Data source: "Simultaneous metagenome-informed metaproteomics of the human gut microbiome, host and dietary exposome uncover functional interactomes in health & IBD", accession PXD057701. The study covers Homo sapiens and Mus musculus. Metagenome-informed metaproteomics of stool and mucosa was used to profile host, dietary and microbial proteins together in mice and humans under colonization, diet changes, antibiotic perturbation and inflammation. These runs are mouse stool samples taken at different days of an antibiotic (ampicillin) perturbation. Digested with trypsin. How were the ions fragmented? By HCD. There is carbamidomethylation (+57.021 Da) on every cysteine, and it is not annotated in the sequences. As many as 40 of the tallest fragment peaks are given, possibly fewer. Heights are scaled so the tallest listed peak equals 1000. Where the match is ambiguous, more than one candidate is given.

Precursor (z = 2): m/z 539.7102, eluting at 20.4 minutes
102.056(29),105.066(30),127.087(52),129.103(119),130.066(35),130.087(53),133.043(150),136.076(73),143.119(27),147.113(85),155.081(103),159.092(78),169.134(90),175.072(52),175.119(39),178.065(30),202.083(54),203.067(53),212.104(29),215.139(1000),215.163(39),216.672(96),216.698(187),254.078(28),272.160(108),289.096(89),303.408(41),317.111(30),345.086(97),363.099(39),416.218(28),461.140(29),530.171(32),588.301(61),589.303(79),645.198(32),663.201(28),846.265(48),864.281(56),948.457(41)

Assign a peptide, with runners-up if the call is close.
DSCQGDSGGPV (confident)

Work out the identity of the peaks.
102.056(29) [unassigned],105.066(30) [unassigned],127.087(52) [int. GP-CO],129.103(119) [unassigned],130.066(35) [unassigned],130.087(53) [unassigned],133.043(150) [imm C(cam)],136.076(73) [unassigned],143.119(27) [unassigned],147.113(85) [unassigned],155.081(103) [int. GP],159.092(78) [unassigned],169.134(90) [unassigned],175.072(52) [a2],175.119(39) [unassigned],178.065(30) [unassigned],202.083(54) [int. SGG],203.067(53) [b2],212.104(29) [int. GGP],215.139(1000) [y2],215.163(39) [unassigned],216.672(96) [unassigned],216.698(187) [unassigned],254.078(28) [unassigned],272.160(108) [y3],289.096(89) [int. CQ],303.408(41) [unassigned],317.111(30) [int. GDSG],345.086(97) [b3-H2O],363.099(39) [b3],416.218(28) [y5],461.140(29) [unassigned],530.171(32) [b5-H2O],588.301(61) [unassigned],589.303(79) [unassigned],645.198(32) [b6-H2O],663.201(28) [b6],846.265(48) [b9-H2O],864.281(56) [b9],948.457(41) [unassigned]

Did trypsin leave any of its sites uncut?
Zero.

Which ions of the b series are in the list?
b2, b3, b6 and b9.

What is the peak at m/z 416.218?
m/z 416.218 corresponds to y5, i.e. the last 5 residues (SGGPV), charge 1+.

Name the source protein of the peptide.
Serine protease 1 (PRSS1, P07477, Homo sapiens), residues 194 to 204 (shared; other genes: 16).